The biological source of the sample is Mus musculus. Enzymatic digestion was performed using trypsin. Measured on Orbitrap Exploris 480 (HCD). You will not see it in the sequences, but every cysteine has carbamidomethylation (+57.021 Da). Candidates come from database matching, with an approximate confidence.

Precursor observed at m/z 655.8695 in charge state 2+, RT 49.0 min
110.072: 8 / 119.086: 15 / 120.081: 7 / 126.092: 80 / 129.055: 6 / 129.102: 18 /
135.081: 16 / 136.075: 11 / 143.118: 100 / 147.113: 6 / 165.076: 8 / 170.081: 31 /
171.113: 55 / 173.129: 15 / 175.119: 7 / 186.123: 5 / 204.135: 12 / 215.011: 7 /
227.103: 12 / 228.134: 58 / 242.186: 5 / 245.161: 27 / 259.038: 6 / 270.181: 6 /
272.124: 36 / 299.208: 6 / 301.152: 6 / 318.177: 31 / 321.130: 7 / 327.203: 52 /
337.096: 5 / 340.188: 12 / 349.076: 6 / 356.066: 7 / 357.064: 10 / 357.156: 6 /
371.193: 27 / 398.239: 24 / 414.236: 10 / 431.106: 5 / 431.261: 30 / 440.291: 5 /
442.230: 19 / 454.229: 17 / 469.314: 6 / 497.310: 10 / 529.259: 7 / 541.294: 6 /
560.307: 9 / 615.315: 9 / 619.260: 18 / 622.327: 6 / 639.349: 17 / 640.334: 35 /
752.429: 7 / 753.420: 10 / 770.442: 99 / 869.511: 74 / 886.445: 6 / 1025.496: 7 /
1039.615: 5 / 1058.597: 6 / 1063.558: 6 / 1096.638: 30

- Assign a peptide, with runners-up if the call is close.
  AVGK(mal)VIPELNGK (almost certain)

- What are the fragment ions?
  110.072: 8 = unassigned / 119.086: 15 = unassigned / 120.081: 7 = unassigned / 126.092: 80 = unassigned / 129.055: 6 = unassigned / 129.102: 18 = y1-H2O /
135.081: 16 = unassigned / 136.075: 11 = unassigned / 143.118: 100 = a2 / 147.113: 6 = y1 / 165.076: 8 = unassigned / 170.081: 31 = unassigned /
171.113: 55 = b2 / 173.129: 15 = unassigned / 175.119: 7 = unassigned / 186.123: 5 = y2-H2O / 204.135: 12 = y2 / 215.011: 7 = unassigned /
227.103: 12 = internal PE / 228.134: 58 = b3 / 242.186: 5 = unassigned / 245.161: 27 = unassigned / 259.038: 6 = unassigned / 270.181: 6 = unassigned /
272.124: 36 = internal GK(mal) / 299.208: 6 = unassigned / 301.152: 6 = y3-NH3 / 318.177: 31 = y3 / 321.130: 7 = unassigned / 327.203: 52 = unassigned /
337.096: 5 = unassigned / 340.188: 12 = internal IPE / 349.076: 6 = unassigned / 356.066: 7 = unassigned / 357.064: 10 = unassigned / 357.156: 6 = unassigned /
371.193: 27 = internal VGK(mal) / 398.239: 24 = unassigned / 414.236: 10 = y4-NH3 / 431.106: 5 = unassigned / 431.261: 30 = y4 / 440.291: 5 = unassigned /
442.230: 19 = b4 / 454.229: 17 = internal PELN / 469.314: 6 = unassigned / 497.310: 10 = unassigned / 529.259: 7 = unassigned / 541.294: 6 = b5 /
560.307: 9 = y5 / 615.315: 9 = unassigned / 619.260: 18 = unassigned / 622.327: 6 = unassigned / 639.349: 17 = y6-H2O / 640.334: 35 = y6-NH3 /
752.429: 7 = y7-H2O / 753.420: 10 = y7-NH3 / 770.442: 99 = y7 / 869.511: 74 = y8 / 886.445: 6 = unassigned / 1025.496: 7 = unassigned /
1039.615: 5 = unassigned / 1058.597: 6 = unassigned / 1063.558: 6 = unassigned / 1096.638: 30 = unassigned

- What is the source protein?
  Glyceraldehyde-3-phosphate dehydrogenase (Gapdh, P16858), residues 214 to 225; the same sequence is also encoded elsewhere (other genes: 5).